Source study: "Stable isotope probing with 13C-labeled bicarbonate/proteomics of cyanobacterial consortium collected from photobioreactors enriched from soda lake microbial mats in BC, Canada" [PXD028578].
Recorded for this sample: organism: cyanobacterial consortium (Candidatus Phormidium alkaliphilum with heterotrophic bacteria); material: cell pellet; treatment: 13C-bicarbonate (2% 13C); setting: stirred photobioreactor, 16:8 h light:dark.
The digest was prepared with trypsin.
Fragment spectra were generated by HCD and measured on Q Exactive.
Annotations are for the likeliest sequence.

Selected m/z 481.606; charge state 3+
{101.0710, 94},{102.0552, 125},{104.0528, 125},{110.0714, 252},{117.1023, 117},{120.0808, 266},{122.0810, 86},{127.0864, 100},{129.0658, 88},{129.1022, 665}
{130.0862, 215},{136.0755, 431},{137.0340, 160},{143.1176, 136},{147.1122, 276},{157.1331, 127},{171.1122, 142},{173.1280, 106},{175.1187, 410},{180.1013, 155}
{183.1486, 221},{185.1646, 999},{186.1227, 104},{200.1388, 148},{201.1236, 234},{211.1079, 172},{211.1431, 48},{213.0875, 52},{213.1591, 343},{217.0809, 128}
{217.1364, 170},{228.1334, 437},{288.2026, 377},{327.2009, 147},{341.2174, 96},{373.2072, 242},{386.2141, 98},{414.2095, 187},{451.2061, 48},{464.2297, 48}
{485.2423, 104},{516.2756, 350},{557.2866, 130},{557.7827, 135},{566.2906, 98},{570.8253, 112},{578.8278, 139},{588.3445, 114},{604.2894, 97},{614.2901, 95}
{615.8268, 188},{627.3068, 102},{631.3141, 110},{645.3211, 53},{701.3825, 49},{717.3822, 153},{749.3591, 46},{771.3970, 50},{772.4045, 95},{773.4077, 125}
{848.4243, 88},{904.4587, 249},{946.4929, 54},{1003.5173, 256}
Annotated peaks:
147.1122	y1+
516.2756	y5+
645.3211	y6+
773.4077	y7+
904.4587	y8+
1003.5173	y9+
566.2906	y10++
615.8268	y11++
213.1591	b2+
129.1022	y1-H2O+
130.0862	y1-NH3+
627.3068	y6-H2O+
557.2866	y10-H2O++
557.7827	y10-NH3++
185.1646	a2+
327.2009	VQV internal
341.2174	LVQ internal
101.0710	Q immonium
102.0552	E immonium
104.0528	M immonium
Rank 1: VLVQVMKEPTGNK, probability 99%
Mods: none | Molecular formula: C63H111N17O19S | Backbone bonds with an ion: 8 of 12 | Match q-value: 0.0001 | Order not shown by the fragments: V1-L2, P9-N12